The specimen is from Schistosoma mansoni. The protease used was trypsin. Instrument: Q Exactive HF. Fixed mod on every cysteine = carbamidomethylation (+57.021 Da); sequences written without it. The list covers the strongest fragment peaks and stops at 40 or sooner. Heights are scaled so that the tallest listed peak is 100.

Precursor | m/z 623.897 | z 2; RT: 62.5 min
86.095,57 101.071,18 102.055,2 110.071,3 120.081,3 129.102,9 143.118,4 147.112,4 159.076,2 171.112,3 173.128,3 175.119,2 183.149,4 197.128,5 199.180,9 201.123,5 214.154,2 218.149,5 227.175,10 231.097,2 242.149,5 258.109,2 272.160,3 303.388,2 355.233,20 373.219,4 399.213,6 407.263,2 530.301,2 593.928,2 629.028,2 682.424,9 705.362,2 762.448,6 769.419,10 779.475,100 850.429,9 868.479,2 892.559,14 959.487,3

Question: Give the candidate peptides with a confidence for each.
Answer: ILQLPPVIPTR - near certain, 99%

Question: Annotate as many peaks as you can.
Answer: 779.475 -> y7+ | 86.095 -> imm L/I | 355.233 -> b3+ | 101.071 -> imm Q | 892.559 -> y8+ | 227.175 -> b2+ | 199.180 -> a2+ | 682.424 -> y6+ | 762.448 -> y7-NH3+ | 197.128 -> internal-PV | 242.149 -> internal-LQ | 373.219 -> y3+ | 175.119 -> y1+ | 214.154 -> internal-LQ-CO | 407.263 -> internal-LPPV

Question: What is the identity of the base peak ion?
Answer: mz=779.475; ion=y7+; description=the last 7 residues (PPVIPTR), charge 1+

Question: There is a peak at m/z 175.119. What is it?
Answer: Ion: y1+. m/z: 175.119. Corresponds to the last residue (R), charge 1+.